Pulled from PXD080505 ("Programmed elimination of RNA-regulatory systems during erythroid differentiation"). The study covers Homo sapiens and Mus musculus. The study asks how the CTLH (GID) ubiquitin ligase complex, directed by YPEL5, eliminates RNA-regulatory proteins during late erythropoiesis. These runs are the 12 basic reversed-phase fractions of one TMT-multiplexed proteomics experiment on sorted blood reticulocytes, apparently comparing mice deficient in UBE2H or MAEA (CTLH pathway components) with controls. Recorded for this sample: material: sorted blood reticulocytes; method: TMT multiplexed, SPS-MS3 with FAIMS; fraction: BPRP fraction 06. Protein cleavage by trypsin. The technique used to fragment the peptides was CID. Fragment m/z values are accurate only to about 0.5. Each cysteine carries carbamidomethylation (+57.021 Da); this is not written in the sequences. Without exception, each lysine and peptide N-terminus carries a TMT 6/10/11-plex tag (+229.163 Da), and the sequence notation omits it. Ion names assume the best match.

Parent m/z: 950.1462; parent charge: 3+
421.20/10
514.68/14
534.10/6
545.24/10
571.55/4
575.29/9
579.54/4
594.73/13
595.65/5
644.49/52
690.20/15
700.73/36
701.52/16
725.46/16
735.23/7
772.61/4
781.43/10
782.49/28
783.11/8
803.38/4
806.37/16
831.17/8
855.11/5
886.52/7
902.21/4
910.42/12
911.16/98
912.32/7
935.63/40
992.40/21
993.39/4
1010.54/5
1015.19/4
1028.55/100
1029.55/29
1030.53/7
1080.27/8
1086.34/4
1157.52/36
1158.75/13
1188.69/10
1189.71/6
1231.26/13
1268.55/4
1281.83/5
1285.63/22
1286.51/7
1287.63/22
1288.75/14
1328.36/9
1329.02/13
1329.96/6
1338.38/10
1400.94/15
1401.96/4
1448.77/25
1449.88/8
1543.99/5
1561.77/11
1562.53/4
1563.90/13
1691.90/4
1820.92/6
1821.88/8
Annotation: {"575.29": "y5", "690.20": "y6", "803.38": "y7", "1028.55": "y9", "514.68": "y9^2", "1157.52": "y10", "579.54": "y10^2", "1285.63": "y11", "1448.77": "y12", "1561.77": "y13", "781.43": "y13^2", "831.17": "y14^2", "735.23": "b5", "806.37": "b6", "935.63": "b7", "992.40": "b8", "545.24": "b9^2", "1188.69": "b10", "1287.63": "b11", "644.49": "b11^2", "1400.94": "b12", "700.73": "b12^2", "1563.90": "b13", "782.49": "b13^2", "1691.90": "b14", "1820.92": "b15", "911.16": "b15^2", "1080.27": "b18^2", "1010.54": "y9-H2O", "1268.55": "y11-NH3", "772.61": "y13-H2O^2", "902.21": "b15-H2O^2", "993.39": "b8 13C", "1029.55": "y9 13C", "1189.71": "b10 13C", "1286.51": "y11 13C", "1288.75": "b11 13C", "1401.96": "b12 13C", "1449.88": "y12 13C", "1821.88": "b15 13C"}
Rank 1: ESSMAAEGPVVLYQEPQLDDATLR
Reliability: 99%
Mods: only the fixed ones
Elemental formula: C120[13C]4H199N30[15N]O43S
Explained intensity: 79%
Bond coverage: 14 of 23
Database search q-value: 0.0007
From protein: Phosphatidylinositol-3,5-bisphosphate 3-phosphatase MTMR3 (Mtmr3, Q8K296)
Location: 726-749
Taxon: Mus musculus
Measured neutral mass: 2847.417 Da
Order taken from the database: E1-A5, P16-Q17, D20-R24